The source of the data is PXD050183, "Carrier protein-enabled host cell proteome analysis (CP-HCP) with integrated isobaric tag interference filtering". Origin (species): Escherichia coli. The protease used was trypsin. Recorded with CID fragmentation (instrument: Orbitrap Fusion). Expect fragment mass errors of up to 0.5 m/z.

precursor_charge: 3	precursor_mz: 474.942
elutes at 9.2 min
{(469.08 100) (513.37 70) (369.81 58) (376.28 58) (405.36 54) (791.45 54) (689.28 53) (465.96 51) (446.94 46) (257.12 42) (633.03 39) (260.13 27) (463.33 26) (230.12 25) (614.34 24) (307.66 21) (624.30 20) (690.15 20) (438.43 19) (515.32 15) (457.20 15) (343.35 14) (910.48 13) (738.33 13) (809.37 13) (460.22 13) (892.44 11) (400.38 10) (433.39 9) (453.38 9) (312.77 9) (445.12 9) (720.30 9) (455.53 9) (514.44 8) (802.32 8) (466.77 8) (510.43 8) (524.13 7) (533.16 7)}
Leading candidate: (+229.16)-HAWNATHK(+229.16)
Certainty: 0.99
Next best: none found
PTMs: a TMT 6/10/11-plex tag on the N-terminus and a TMT 6/10/11-plex tag on K8 | Theoretical neutral mass: 1421.7934 Da | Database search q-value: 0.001 | Organism: Escherichia coli | Precursor neutral mass: 1421.804 Da
Matched peaks: 376.28 [y_1], 513.37 [y_2], 257.12 [y_2++], 614.34 [y_3], 307.66 [y_3++], 343.35 [y_4++], 400.38 [y_5++], 624.30 [b_3], 312.77 [b_3++], 738.33 [b_4], 369.81 [b_4++], 809.37 [b_5], 405.36 [b_5++], 910.48 [b_6], 524.13 [b_7++], 892.44 [b_6-H2O], 446.94 [b_6-H2O++], 515.32 [b_7-H2O++], 469.08 [p-H2O+++], 514.44 [y_2 M+1]